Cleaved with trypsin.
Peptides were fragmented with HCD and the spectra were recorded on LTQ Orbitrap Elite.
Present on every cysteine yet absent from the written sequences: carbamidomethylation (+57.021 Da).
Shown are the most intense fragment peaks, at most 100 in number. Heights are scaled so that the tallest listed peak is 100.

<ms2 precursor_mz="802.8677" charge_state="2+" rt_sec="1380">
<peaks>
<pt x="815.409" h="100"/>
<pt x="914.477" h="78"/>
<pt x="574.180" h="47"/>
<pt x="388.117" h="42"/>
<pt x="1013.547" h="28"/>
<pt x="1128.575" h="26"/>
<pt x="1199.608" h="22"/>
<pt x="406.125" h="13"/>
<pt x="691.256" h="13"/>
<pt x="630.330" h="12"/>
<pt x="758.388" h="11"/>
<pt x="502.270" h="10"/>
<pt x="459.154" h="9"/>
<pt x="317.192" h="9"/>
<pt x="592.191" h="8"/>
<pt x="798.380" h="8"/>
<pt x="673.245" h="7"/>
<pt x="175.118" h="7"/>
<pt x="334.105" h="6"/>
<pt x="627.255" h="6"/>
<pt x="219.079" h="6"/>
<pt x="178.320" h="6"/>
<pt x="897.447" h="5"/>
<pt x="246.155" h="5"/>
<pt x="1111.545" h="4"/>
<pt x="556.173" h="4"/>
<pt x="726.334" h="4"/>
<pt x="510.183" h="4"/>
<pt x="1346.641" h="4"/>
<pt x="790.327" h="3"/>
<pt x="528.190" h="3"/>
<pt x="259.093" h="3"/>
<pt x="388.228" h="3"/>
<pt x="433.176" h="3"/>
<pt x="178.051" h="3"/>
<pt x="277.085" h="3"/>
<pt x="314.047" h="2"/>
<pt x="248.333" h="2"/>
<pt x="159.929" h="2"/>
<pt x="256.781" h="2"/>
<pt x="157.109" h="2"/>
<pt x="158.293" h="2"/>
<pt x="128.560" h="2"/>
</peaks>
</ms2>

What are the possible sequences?
1. EEM(+15.99)ADVVGQQNAAAR (very high, 99%)

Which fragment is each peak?
y1 at 175.118, y2 at 246.155, y3 at 317.192, y4 at 388.228, y5 at 502.270, y6 at 630.330, y7 at 758.388, y8 at 815.409, y9 at 914.477, y10 at 1013.547, y11 at 1128.575, y12 at 1199.608, y13 at 1346.641, b2 at 259.093, b3 at 406.125, b5 at 592.191, b6 at 691.256, b7 at 790.327, y1-H2O at 157.109, y8-NH3 at 798.380, y9-NH3 at 897.447, y11-NH3 at 1111.545, b3-H2O at 388.117, b4-H2O at 459.154, b5-CH4SO at 528.190, b5-H2O at 574.180, b6-H2O at 673.245, internal M(+15.99)A at 219.079, internal EM(+15.99) at 277.085, internal M(+15.99)AD at 334.105, internal M(+15.99)ADV at 433.176

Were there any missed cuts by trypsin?
Count: 0.

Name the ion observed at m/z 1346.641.
The peak at m/z 1346.641 is y13: the last 13 residues (MADVVGQQNAAAR), charge 1+.

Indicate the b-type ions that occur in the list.
b2, b3, b5, b6 and b7.

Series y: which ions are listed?
y1, y2, y3, y4, y5, y6, y7, y8, y9, y10, y11, y12 and y13.